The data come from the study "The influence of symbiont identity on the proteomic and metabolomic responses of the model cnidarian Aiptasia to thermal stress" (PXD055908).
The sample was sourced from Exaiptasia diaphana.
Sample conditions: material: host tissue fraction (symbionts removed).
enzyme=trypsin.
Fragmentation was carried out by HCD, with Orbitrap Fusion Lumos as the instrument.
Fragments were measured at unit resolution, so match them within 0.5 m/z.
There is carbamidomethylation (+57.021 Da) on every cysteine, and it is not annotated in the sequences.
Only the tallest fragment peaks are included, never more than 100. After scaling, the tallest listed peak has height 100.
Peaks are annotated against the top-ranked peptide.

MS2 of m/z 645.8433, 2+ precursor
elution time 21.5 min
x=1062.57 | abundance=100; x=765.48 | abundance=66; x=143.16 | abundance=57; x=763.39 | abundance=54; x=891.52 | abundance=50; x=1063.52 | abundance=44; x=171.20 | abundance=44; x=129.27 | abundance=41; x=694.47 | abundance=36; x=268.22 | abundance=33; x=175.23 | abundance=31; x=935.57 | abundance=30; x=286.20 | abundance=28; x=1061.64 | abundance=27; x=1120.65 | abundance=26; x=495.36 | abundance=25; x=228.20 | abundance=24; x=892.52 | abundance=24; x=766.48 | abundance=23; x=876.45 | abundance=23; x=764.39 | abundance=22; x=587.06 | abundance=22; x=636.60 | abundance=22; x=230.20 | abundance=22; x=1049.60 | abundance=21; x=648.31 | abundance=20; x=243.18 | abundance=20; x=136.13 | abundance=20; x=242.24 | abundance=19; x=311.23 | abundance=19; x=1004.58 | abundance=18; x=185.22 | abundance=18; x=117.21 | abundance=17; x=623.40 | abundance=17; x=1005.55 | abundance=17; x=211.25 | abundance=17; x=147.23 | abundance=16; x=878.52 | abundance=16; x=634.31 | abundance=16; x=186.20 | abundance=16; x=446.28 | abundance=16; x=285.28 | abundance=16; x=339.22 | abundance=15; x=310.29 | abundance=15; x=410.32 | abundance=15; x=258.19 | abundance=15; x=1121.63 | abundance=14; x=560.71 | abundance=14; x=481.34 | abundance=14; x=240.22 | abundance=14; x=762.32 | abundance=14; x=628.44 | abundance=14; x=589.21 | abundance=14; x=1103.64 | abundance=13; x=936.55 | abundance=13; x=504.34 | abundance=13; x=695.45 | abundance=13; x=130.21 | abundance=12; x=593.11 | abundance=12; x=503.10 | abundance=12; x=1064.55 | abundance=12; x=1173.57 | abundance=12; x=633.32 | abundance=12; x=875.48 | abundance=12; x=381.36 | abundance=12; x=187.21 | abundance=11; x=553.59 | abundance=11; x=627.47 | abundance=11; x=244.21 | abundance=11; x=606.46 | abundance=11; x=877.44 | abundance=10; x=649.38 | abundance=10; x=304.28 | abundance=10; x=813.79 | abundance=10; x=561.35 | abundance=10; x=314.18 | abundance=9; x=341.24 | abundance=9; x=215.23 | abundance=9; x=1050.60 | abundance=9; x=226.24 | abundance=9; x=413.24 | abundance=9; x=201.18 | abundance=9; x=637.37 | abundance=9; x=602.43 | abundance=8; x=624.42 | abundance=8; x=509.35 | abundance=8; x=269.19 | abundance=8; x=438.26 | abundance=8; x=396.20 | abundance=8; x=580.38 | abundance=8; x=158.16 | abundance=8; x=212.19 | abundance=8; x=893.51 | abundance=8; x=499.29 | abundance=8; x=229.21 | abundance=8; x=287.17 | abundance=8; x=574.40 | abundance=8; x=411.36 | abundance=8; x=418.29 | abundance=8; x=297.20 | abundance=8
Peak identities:
  129.27 y1-H2O
  136.13 imm(Y)
  143.16 a2
  147.23 y1
  171.20 b2
  242.24 b3
  310.29 y2
  339.22 b4-NH3
  396.20 b5-NH3
  413.24 b5
  438.26 y3
  495.36 y4
  509.35 b6-NH3
  580.38 b7-NH3
  623.40 y5
  624.42 y5 isotope
  694.47 y6
  695.45 y6 isotope
  765.48 y7
  766.48 y7 isotope
  878.52 y8
  935.57 y9
  936.55 y9 isotope
  1049.60 y10
  1050.60 y10 isotope
  1103.64 y11-NH3
  1120.65 y11
  1121.63 y11 isotope
Leading candidate: AVANGLAAQGQYK
Confidence in the match: very high
Mods: none; Elemental formula: C56H91N17O18; Monoisotopic mass: 1289.6728 Da; Precursor mass error: -0.6 ppm; Matched intensity: 33%; Cleavages seen: 11 of 12; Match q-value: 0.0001; Precursor neutral mass: 1289.672 Da